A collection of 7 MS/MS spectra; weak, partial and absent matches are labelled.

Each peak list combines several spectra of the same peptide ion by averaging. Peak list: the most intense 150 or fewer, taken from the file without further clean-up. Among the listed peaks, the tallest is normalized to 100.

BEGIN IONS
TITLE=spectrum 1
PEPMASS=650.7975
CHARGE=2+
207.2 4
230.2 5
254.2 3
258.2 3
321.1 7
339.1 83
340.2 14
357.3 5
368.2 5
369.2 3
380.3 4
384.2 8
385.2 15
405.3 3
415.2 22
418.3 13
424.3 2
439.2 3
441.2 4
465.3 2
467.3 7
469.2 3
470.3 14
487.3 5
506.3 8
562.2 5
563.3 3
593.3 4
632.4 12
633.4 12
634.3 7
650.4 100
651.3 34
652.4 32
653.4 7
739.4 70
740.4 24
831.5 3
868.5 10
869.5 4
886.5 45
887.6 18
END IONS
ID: Q(-17.03)N(+0.98)GMFSFSGLTK
Confidence in the match: good
Mods: cyclisation to pyroglutamate on Q1 and deamidation on N2
Bonds covered: 3 of 11
Protein match: Aspartate aminotransferase (aspC, P00509)
Stretches of unproven order: Q1-M4, S6-S8, G9-K12
Fragment matches: 418.3 y4, 739.4 y7, 886.5 y8, 415.2 b4, 562.2 b5, 230.2 y2-18, 487.3 y5-18, 868.5 y8-18, 740.4 y7 isotope, 887.6 y8 isotope

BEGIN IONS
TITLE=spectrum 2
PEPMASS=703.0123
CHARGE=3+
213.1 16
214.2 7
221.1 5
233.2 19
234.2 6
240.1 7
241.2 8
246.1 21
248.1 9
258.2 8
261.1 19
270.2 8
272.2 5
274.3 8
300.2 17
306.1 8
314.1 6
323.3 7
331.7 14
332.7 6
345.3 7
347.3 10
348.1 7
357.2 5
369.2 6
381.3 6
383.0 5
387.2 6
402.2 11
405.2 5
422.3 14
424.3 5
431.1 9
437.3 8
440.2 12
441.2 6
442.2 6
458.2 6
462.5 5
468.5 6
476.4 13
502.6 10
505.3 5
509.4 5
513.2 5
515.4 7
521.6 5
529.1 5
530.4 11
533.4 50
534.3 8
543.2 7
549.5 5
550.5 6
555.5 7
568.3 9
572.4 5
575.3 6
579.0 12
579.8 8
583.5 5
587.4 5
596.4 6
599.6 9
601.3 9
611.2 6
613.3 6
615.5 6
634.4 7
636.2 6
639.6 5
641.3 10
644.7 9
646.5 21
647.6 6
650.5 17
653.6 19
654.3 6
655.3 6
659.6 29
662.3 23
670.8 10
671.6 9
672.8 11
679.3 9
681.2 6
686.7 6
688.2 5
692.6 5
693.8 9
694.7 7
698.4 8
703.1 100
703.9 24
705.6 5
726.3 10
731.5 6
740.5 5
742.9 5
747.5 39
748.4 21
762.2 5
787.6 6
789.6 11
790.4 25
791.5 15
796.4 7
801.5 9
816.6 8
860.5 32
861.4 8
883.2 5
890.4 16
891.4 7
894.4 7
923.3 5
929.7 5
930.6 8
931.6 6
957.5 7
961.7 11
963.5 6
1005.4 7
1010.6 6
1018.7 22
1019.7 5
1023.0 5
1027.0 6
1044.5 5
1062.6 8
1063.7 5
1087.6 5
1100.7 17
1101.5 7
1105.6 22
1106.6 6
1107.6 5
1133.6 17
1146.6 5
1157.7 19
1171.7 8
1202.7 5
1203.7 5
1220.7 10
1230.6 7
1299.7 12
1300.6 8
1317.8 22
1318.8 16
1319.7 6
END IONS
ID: M(+15.99)ISGQEQPDSGTITLGETVK
Confidence in the match: firm
Mods: oxidation on M1
Bonds covered: 15 of 19
Protein match: Energy-dependent translational throttle protein EttA (ettA, P0A9W3)
Stretches of unproven order: M1-I2, S3-G4, Q5-E6, V19-K20
Fragment matches: 246.1 y2, 347.3 y3, 476.4 y4, 533.4 y5, 646.5 y6, 747.5 y7, 860.5 y8, 961.7 y9, 1018.7 y10, 1105.6 y11, 1220.7 y12, 1317.8 y13, 659.6 y13^2, 261.1 b2, 405.2 b4, 662.3 b6, 790.4 b7, 1146.6 b11, 731.5 b14^2, 816.6 b16^2, 387.2 b4-18, 233.2 a2, 534.3 y5 isotope, 647.6 y6 isotope, 748.4 y7 isotope, 791.5 b7 isotope, 861.4 y8 isotope, 1019.7 y10 isotope, 1106.6 y11 isotope, 1318.8 y13 isotope

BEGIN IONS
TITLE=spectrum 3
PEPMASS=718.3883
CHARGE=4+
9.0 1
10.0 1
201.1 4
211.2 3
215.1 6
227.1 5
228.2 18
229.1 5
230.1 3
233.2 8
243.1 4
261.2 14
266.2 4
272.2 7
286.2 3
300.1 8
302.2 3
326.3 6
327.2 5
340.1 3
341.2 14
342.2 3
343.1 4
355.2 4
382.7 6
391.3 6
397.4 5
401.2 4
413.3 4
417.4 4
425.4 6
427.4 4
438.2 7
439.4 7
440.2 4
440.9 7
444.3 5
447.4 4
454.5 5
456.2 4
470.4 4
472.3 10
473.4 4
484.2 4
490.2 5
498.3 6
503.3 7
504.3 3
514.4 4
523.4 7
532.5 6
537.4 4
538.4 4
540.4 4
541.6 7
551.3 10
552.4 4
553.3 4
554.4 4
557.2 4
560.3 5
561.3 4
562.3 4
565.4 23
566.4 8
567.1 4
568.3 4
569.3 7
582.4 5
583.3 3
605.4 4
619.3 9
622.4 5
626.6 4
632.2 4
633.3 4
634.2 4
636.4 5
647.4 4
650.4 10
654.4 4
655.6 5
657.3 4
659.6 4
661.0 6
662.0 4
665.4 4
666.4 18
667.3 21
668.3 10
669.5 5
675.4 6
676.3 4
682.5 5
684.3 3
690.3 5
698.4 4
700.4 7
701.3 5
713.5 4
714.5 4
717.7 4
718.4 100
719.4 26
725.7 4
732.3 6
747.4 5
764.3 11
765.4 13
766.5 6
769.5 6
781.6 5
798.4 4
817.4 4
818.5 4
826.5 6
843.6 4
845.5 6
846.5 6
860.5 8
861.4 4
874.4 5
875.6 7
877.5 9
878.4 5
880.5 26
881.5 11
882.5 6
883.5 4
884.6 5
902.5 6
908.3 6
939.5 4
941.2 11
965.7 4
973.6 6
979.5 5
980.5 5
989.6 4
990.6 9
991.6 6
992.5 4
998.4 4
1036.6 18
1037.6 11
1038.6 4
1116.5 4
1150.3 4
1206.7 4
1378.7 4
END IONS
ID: LNVPENPIIPYIEGDGIGVDVTPAML(+6.02)K
Confidence in the match: firm
Mods: a heavy SILAC label on L26
Bonds covered: 14 of 26
Protein match: Isocitrate dehydrogenase [NADP] (icd, P08200)
Stretches of unproven order: L1-N2, V3-N6, P10-E13, G14-D15, G16-I17, P23-M25, L26-K27
Fragment matches: 266.2 y2, 565.4 y5, 666.4 y6, 765.4 y7, 880.5 y8, 979.5 y9, 1036.6 y10, 1206.7 y12, 1378.7 y14, 941.2 y18^2, 228.2 b2, 667.3 b6, 764.3 b7, 877.5 b8, 990.6 b9, 211.2 b2-17, 650.4 b6-17, 860.5 b8-17, 973.6 b9-17, 566.4 y5 isotope, 668.3 b6 isotope, 878.4 b8 isotope, 881.5 y8 isotope, 991.6 b9 isotope, 1037.6 y10 isotope

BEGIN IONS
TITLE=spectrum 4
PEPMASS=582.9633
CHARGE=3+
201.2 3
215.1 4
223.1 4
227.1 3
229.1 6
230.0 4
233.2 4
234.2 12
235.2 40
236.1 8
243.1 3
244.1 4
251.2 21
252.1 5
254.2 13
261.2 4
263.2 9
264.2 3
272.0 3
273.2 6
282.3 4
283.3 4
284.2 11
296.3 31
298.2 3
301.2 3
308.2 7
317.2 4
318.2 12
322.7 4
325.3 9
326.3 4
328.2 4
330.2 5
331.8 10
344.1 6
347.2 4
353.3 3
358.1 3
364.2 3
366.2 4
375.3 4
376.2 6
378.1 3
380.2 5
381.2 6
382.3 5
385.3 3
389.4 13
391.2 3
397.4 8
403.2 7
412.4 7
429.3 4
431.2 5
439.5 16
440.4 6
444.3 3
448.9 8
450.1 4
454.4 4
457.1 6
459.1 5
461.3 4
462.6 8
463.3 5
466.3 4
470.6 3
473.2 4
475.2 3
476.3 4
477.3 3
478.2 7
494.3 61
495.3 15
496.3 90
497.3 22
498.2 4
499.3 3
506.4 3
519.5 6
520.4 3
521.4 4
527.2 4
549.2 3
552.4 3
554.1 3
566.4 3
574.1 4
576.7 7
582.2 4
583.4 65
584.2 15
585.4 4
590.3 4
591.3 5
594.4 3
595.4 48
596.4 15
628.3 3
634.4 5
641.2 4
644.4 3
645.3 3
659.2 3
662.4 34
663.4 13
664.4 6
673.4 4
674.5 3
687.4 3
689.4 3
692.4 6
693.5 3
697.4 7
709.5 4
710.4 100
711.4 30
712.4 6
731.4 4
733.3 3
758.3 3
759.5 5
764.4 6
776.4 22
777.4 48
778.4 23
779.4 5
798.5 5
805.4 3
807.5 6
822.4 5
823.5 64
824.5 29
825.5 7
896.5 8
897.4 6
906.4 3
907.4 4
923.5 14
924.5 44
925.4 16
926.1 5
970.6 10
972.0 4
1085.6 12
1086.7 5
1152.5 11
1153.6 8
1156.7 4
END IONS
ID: LHGGEPAN(+0.98)FL(+6.02)DVGGGATK
Confidence in the match: good
Mods: deamidation on N8 and a heavy SILAC label on L10
Bonds covered: 8 of 17
Protein match: Succinate--CoA ligase [ADP-forming] subunit beta (sucC, P0A836)
Stretches of unproven order: L1-H2, G4-E5, L10-G14, G15-K18
Fragment matches: 376.2 y4, 823.5 y9, 970.6 y10, 1085.6 y11, 1156.7 y12, 251.2 b2, 308.2 b3, 494.3 b5, 591.3 b6, 296.3 b6^2, 662.4 b7, 331.8 b7^2, 777.4 b8, 389.4 b8^2, 924.5 b9, 462.6 b9^2, 234.2 b2-17, 495.3 b5 isotope, 663.4 b7 isotope, 778.4 b8 isotope, 824.5 y9 isotope, 925.4 b9 isotope, 1086.7 y11 isotope

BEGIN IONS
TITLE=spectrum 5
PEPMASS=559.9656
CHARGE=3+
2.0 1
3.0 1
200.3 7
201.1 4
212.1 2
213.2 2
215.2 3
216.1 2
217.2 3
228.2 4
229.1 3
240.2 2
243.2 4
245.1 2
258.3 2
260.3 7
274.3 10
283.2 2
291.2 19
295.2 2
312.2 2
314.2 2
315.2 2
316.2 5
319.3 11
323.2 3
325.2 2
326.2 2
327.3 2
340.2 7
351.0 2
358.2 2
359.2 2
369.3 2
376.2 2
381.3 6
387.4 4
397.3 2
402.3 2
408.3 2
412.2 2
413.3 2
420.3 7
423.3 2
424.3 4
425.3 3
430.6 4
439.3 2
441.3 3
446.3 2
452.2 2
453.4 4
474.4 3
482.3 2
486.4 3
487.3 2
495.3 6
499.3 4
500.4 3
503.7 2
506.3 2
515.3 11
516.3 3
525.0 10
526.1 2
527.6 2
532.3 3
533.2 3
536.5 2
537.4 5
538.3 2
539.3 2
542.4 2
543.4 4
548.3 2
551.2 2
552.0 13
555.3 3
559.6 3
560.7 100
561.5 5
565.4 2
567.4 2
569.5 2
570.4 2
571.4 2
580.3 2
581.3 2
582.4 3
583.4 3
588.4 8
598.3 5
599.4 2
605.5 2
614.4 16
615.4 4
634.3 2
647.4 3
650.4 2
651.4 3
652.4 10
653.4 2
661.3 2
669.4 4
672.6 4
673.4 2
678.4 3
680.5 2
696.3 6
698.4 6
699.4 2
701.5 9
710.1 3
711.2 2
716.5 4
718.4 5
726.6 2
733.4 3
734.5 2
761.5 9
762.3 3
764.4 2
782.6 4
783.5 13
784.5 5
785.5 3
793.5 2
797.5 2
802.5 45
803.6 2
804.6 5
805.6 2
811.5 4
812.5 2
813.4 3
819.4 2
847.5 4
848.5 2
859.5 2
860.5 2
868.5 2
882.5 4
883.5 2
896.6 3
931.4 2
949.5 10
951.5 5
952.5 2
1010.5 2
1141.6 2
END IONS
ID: NLPIETNIMDL(+6.02)EAAK
Confidence in the match: good
Mods: a heavy SILAC label on L11
Bonds covered: 9 of 14
Protein match: Alanine--tRNA ligase (alaS, P00957)
Stretches of unproven order: I4-E5, L11-K15
Fragment matches: 537.4 y5, 652.4 y6, 783.5 y7, 896.6 y8, 1010.5 y9, 782.6 y14^2, 228.2 b2, 325.2 b3, 567.4 b5, 1141.6 b10, 420.3 b4-18, 538.3 y5 isotope, 653.4 y6 isotope, 784.5 y7 isotope

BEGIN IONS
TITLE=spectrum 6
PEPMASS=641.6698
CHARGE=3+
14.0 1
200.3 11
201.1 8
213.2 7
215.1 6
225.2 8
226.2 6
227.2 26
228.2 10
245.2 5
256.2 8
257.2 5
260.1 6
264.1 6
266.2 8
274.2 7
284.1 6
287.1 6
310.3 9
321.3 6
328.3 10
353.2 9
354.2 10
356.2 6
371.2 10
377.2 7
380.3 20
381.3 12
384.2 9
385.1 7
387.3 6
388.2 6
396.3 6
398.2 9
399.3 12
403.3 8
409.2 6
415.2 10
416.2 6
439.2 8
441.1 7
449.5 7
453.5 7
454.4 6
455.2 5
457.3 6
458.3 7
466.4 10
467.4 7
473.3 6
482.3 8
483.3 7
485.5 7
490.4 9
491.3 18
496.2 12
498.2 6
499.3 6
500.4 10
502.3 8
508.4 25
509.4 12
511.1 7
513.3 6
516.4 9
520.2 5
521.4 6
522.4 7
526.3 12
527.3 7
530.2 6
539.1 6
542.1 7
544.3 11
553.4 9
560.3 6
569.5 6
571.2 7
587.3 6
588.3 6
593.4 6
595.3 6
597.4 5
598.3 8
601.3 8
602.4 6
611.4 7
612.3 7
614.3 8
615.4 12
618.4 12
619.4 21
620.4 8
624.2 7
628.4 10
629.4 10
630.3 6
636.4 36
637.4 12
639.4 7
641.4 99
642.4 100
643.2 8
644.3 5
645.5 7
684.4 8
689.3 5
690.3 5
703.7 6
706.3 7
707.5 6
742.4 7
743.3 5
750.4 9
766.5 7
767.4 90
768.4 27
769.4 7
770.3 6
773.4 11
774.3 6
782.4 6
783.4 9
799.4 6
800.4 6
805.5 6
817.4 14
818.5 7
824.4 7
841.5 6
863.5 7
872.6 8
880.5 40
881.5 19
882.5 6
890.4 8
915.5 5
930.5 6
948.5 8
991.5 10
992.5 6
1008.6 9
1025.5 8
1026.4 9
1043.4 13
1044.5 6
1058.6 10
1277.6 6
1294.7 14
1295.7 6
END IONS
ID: LITATEN(+0.98)GNQL(+6.02)MQQNIK
Confidence in the match: fair
Other possibilities: LITATENGN(+0.98)QL(+6.02)MQQNIK [speculative]
Protein match: Mechanosensitive channel MscK (mscK, P77338)
Fragment matches for the leading candidate: 502.3 y4, 880.5 y7, 1008.6 y8, 1294.7 y11, 227.2 b2, 328.3 b3, 399.3 b4, 500.4 b5, 915.5 b9, 458.3 b9^2, 1043.4 b10, 522.4 b10^2, 863.5 y7-17, 482.3 b5-18, 611.4 b6-18, 783.4 b8-18, 1025.5 b10-18, 766.5 b14-18^2, 601.3 a6, 881.5 y7 isotope, 1044.5 b10 isotope, 1295.7 y11 isotope

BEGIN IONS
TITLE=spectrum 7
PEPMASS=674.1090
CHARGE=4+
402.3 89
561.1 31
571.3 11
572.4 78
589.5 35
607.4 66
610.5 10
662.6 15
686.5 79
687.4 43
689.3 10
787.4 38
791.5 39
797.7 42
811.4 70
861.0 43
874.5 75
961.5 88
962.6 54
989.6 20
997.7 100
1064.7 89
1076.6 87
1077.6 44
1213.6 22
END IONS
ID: IL(+6.02)PEL(+6.02)KDDKEISSHDSSTNGLINR
Confidence in the match: good
Mods: a heavy SILAC label on L2 and a heavy SILAC label on L5
Bonds covered: 10 of 23
Protein match: Glucose-6-phosphate isomerase (pgi, P0A6T1)
Stretches of unproven order: L2-K9, E10-S13, G20-L21, I22-R24
Fragment matches: 402.3 y3, 572.4 y5, 686.5 y6, 787.4 y7, 874.5 y8, 961.5 y9, 1076.6 y10, 1213.6 y11, 861.0 y23^3, 1064.7 b9, 607.4 y11^2 or b16^3, 689.3 b6-17 or b12-17^2, 687.4 y6 isotope, 962.6 y9 isotope, 1077.6 y10 isotope

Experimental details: The biological material was derived from Escherichia coli. Fragmentation method: HCD. Expect fragment mass errors of up to 0.5 m/z.